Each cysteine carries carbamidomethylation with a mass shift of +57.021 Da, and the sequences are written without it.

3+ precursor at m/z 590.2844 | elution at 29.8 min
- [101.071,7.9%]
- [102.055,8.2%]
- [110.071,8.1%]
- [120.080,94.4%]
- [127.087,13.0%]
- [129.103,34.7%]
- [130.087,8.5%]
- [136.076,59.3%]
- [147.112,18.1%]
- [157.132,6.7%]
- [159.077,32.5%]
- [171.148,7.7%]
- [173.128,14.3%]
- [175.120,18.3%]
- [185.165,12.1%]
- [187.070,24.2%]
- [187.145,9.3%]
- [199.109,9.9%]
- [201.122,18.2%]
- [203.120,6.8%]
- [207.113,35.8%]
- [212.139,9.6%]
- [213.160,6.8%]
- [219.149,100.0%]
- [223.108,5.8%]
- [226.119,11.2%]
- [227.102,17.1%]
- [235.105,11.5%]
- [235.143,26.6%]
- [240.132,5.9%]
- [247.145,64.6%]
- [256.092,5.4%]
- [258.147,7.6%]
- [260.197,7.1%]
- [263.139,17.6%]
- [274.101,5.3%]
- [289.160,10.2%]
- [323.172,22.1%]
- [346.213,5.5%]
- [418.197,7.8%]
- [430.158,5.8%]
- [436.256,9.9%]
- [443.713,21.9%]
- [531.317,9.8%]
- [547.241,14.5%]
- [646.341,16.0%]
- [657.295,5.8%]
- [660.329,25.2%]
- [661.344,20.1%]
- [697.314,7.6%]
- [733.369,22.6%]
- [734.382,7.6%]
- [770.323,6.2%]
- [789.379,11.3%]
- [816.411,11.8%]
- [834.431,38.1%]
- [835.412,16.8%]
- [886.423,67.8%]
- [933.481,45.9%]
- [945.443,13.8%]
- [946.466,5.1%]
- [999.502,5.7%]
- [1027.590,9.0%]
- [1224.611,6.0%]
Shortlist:
1) DASSSPPQLPEIEENR (0.99)
Mods: none | Precursor error: +2.2 ppm | Bond coverage: 12 of 15 | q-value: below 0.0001 | Observed mass: 1767.831 Da
Explained peaks:
101.071  imm Q
102.055  imm E
159.077  a2
175.120  y1
187.070  b2
256.092  b3-H2O
274.101  b3
289.160  y2
418.197  y3
430.158  b5-H2O
443.713  y7 2+
547.241  y4
660.329  y5
661.344  y11 2+
770.323  b8
789.379  y6
886.423  y7
999.502  y8
1224.611  y10

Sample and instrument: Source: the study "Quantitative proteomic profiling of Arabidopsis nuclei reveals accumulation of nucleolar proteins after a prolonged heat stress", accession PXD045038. The sample was taken from Arabidopsis thaliana. Sample details: strain: Col-0; material: seedling nuclei; time: 15-day-old seedlings; medium: MS medium with 1% sucrose; extract: nuclear protein extract. Proteins were digested with trypsin. Instrument: Q Exactive Plus.